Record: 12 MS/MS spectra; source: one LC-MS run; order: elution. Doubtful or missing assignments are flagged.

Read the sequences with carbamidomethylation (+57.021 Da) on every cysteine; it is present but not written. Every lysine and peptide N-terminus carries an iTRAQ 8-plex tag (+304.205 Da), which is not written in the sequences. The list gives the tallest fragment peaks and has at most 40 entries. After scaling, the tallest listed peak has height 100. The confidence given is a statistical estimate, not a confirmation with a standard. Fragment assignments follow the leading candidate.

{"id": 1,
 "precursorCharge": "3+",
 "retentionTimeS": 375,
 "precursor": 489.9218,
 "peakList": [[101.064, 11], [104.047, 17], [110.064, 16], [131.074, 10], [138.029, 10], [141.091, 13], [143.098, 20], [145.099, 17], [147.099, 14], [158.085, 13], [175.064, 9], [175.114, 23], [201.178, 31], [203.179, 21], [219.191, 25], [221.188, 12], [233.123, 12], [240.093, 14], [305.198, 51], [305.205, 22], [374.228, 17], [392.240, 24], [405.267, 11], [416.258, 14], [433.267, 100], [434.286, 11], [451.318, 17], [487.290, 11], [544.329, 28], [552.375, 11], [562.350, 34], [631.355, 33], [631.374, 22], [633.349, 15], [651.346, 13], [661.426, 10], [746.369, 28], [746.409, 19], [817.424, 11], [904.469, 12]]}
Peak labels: 416.258 y3 +QIR, 487.290 y4 +A, 544.329 y5 +G, 631.355 y6 +S, 746.369 y7 +D, 817.424 y8 +A, 433.267 b1 +Q, 651.346 b3 +MS
Top hit: QMSADSGAQIR (very strong)
Elemental formula: C52[13C]7H102N19[15N]O21S | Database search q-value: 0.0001 | Residues whose order the peaks leave open: M2-S3, Q9-R11

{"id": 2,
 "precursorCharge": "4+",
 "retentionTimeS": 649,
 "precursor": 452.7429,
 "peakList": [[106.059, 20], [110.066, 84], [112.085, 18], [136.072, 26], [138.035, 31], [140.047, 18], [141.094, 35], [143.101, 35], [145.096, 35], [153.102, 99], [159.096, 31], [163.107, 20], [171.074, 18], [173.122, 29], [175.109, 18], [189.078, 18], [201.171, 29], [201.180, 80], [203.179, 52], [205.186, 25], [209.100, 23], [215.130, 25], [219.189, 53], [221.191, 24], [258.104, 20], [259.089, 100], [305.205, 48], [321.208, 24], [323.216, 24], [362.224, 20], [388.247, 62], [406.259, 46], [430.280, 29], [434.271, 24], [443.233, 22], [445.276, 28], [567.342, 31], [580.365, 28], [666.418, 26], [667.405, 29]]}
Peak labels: 580.365 y2 +EK, 667.405 y3 +S, 406.259 b1 +T
Top hit: TMDSTSLTSEK (strong)
Elemental formula: C61[13C]14H130N18[15N]2O28S | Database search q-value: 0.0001 | Residues whose order the peaks leave open: M2-T8, E10-K11

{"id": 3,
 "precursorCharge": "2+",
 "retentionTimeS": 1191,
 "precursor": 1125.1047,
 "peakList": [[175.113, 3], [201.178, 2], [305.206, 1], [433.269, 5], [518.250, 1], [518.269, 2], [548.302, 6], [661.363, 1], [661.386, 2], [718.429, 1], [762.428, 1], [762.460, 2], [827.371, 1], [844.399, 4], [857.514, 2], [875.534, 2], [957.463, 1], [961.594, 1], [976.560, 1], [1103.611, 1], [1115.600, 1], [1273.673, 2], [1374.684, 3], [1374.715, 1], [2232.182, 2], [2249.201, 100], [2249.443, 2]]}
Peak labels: 518.250 y4, 957.463 y8, 433.269 b1 +Q, 548.302 b2 +D, 661.386 b3 +I, 762.428 b4 +T, 976.560 b6 +IT, 857.514 b5-18
Top hit: QDITITGASTLPNDEVDR (strong)
Elemental formula: C87[13C]7H157N26[15N]O36 | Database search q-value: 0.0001 | Residues whose order the peaks leave open: I5-T6, G7-T10, L11-D14, E15-R18

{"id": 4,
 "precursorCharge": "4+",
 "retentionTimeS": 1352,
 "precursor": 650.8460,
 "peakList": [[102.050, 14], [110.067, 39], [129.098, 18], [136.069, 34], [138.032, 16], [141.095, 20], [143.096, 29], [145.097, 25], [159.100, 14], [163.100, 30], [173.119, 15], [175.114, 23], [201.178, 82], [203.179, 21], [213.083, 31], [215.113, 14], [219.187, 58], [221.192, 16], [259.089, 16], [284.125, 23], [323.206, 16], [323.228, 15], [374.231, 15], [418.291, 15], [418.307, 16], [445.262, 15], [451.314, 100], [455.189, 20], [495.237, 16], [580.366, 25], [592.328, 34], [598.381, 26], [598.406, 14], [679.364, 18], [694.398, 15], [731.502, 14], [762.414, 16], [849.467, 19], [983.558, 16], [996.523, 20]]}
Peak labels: 451.314 y1 +K, 598.381 y2 +F, 592.328 b3 +SAE, 679.364 b4 +S, 445.262 b2-18
Top hit: SAESTSEINPADGNPDIFK (weak)

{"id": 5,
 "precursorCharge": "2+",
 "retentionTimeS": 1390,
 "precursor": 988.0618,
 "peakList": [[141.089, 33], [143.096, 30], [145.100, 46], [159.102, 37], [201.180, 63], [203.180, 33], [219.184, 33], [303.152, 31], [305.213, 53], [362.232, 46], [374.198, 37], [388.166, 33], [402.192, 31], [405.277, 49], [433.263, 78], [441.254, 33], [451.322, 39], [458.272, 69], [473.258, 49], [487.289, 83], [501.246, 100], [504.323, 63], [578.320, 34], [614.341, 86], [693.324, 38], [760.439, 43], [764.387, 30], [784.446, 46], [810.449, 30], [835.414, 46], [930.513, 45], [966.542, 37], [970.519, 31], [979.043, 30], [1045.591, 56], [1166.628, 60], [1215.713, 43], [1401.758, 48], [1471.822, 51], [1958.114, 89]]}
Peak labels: 458.272 y4, 362.232 b1 +G, 433.263 b2 +A, 760.439 b6, 930.513 b8 +AV, 441.254 y4-17, 405.277 a2, 979.043 parent-18^2, 305.213 cleaved tag
Top hit: GAAANAAVASATSAVPSRV (strong)
Elemental formula: C76[13C]7H143N26[15N]O28 | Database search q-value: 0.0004 | Residues whose order the peaks leave open: A3-A6, A7-V8, A9-V15, P16-V19

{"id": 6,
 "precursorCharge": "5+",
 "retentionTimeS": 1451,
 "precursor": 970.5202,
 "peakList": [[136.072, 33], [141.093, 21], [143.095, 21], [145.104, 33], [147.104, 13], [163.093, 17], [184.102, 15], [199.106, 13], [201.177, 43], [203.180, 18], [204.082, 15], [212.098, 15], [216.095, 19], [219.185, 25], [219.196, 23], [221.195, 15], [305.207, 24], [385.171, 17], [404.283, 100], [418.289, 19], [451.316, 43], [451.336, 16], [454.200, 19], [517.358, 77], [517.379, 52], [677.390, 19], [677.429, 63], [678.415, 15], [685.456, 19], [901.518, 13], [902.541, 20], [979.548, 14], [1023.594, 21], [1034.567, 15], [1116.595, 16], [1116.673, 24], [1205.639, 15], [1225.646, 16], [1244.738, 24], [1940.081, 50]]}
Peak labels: 451.316 y1 +K, 404.283 b1 +V, 517.358 b2 +L, 685.456 b4 +PA, 901.518 b6 +SE, 1116.595 b8 +SQ, 385.171 int(PASE)
Top hit: VLPASESQVTSDDANTGVLPNPESDNTKEPLNNEPEK (weak)

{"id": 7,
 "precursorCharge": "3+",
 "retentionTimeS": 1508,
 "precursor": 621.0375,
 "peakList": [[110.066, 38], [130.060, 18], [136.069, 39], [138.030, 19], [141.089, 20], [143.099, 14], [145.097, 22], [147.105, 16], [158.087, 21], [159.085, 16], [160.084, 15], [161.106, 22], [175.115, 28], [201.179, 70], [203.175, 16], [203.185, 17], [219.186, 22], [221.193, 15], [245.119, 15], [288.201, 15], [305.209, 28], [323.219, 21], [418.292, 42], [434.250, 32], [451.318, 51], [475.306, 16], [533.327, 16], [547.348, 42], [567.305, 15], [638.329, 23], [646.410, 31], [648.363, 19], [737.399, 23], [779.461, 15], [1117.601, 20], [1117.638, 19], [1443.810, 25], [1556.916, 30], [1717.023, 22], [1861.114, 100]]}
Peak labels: 638.329 y6, 737.399 y7 +V, 1117.601 y11, 1443.810 y14 +GIR, 418.292 b1 +L
Top hit: LGIRPSPVVAAFSSR (strong)
Elemental formula: C77[13C]7H141N24[15N]O22 | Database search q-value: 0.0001 | Residues whose order the peaks leave open: G2-R4, P5-V8, A10-R15

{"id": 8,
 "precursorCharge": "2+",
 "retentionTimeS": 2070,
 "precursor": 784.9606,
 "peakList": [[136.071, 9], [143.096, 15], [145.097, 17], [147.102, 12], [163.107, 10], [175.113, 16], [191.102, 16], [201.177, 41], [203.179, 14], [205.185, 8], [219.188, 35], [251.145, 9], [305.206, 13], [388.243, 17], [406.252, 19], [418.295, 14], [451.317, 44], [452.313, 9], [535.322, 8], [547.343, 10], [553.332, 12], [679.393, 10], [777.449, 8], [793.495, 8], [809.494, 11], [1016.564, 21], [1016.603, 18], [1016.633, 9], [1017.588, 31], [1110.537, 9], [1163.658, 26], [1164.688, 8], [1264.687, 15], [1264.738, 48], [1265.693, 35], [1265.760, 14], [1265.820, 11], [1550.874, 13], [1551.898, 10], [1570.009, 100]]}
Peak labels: 1016.564 y8, 1163.658 y9 +F, 406.252 b1 +T, 553.332 b2 +F, 535.322 b2-18
Top hit: TFPALFHLYR (weak)

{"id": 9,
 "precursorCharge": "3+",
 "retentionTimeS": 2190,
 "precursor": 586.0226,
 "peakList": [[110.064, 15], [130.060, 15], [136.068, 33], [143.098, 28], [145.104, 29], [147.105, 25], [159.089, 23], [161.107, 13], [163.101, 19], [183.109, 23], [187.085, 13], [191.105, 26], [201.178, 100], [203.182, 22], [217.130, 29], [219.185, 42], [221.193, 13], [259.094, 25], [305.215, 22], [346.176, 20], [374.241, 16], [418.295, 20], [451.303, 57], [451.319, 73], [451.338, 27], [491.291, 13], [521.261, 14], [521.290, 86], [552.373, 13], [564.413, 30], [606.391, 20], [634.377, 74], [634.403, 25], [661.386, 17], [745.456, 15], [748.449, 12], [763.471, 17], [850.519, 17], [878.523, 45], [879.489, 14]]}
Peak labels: 451.319 y1 +K, 564.413 y2 +L, 521.290 b2 +SE, 634.377 b3 +L, 634.403 y3-17, 748.449 y4-17, 374.241 y4-18^2, 878.523 parent^2, 305.215 cleaved tag
Top hit: SELPFLNSLK (strong)
Elemental formula: C67[13C]14H134N18[15N]2O22 | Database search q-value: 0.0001 | Residues whose order the peaks leave open: S1-E2, P4-S8

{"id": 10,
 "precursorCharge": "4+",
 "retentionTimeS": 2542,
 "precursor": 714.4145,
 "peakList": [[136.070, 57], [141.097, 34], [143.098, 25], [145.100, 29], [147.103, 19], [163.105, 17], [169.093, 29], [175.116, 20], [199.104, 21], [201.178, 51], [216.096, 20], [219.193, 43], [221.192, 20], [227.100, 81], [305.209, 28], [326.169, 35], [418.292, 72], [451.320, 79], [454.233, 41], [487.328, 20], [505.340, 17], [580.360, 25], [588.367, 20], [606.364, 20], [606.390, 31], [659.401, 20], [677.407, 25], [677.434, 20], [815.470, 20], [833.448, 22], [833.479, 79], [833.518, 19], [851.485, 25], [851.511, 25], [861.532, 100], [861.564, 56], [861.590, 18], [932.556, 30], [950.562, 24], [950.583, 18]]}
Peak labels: 451.320 y1 +K, 580.360 y2 +E, 861.532 y5 +PAL, 418.292 b1 +L, 606.364 b3 +ST, 677.407 b4 +A, 851.485 b6 +SS, 950.562 b7 +V, 487.328 b2-18, 588.367 b3-18, 659.401 b4-18, 833.479 b6-18, 326.169 int(VPE)
Top hit: LSTASSVPEVQLSQYVPALEK (strong)
Elemental formula: C114[13C]14H212N30[15N]2O40 | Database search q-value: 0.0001 | Organism: Arachis hypogaea | Residues whose order the peaks leave open: S2-T3, P8-V16, P17-L19

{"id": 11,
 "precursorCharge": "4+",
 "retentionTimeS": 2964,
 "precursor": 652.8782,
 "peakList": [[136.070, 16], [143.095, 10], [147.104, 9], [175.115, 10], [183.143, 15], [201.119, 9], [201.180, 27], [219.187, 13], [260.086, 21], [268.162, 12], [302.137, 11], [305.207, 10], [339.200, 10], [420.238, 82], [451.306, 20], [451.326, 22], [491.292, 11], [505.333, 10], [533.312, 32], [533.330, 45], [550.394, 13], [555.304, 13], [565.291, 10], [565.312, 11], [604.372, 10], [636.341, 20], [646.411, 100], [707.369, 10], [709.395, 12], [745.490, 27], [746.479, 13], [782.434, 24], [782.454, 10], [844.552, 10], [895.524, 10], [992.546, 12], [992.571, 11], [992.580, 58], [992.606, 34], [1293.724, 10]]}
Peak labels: 555.304 y5, 782.434 y8 +GAV, 895.524 y9 +L, 992.571 y10 +P, 1293.724 y13 +SDV, 420.238 b1 +D, 533.330 b2 +I, 646.411 b3 +L, 745.490 b4 +V, 844.552 b5 +V, 505.333 a2, 302.137 int(VSD)
Top hit: DILVVSGDLVSDVPLGAVAATHR (strong)
Elemental formula: C108[13C]7H194N31[15N]O36 | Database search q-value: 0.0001 | Residues whose order the peaks leave open: S6-V10, S11-V13, G16-V18, A19-R23

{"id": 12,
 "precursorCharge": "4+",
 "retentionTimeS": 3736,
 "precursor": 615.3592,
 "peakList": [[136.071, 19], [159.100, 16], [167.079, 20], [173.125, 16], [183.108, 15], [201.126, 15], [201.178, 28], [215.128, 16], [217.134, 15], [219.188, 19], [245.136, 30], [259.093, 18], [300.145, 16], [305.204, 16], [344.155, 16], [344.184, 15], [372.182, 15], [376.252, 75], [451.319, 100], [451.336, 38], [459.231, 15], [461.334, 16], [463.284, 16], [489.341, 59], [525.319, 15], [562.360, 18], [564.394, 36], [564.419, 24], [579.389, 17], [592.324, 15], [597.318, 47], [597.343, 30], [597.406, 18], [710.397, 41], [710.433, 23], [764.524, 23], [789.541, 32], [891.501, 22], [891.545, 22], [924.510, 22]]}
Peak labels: 451.319 y1 +K, 564.394 y2 +L, 764.524 y4 +SI, 597.318 b2 +EY, 710.397 b3 +L, 924.510 b5 +VD
Top hit: EYLVDNSLDDLISILK (strong)
Elemental formula: C97[13C]14H184N24[15N]2O35 | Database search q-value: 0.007 | Organism: Arachis hypogaea | Residues whose order the peaks leave open: E1-Y2, V4-D5, N6-I12, S13-I14

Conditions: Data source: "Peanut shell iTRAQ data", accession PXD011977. Organism: Arachis hypogaea. The sample: run type: fraction series; material: shell; extract: high-pH reversed-phase peptide fraction; itraq channels: mixed treatment conditions. Enzymatic digestion was performed using trypsin. The instrument was TripleTOF 5600.